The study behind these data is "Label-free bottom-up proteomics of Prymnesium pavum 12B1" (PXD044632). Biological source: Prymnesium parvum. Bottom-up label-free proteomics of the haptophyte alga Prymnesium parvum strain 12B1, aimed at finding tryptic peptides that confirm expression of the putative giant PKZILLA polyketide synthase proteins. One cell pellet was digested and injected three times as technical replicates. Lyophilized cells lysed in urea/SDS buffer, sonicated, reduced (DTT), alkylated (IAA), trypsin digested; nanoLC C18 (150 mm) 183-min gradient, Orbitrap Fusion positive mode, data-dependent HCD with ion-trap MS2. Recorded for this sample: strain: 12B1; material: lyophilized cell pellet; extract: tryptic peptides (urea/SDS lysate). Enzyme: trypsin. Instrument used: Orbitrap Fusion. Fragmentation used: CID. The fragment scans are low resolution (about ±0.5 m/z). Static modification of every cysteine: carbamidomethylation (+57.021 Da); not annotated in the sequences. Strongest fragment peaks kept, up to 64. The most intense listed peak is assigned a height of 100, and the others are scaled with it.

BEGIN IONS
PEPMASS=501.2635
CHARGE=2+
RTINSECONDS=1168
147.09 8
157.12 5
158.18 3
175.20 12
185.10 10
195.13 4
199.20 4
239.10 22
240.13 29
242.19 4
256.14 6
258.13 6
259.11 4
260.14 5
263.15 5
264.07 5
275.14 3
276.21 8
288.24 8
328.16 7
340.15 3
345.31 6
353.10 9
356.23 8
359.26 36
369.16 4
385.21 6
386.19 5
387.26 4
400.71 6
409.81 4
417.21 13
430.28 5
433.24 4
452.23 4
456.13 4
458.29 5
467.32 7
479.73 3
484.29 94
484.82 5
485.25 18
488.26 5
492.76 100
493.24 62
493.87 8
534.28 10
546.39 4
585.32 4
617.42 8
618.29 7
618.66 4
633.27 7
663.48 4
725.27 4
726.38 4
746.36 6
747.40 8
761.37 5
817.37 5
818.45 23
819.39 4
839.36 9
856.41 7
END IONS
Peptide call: ALAEAEAAQK (65%) / LAAEAELER (35%)
Different peptides fit this precursor.
Neutral mass: 1000.512 Da
Peak assignments, assuming the first: y1 (147.09), a2 (157.12), b2 (185.10), b3-NH3 (239.10), b3 (256.14), y2-NH3 (258.13), y2 (275.14), y3-H2O (328.16), b4 (385.21), y4 (417.21), b5 (456.13), precursor-NH3++ (493.24), y5 (546.39), b6 (585.32), y6 (617.42), y7 (746.36), y8 (817.37)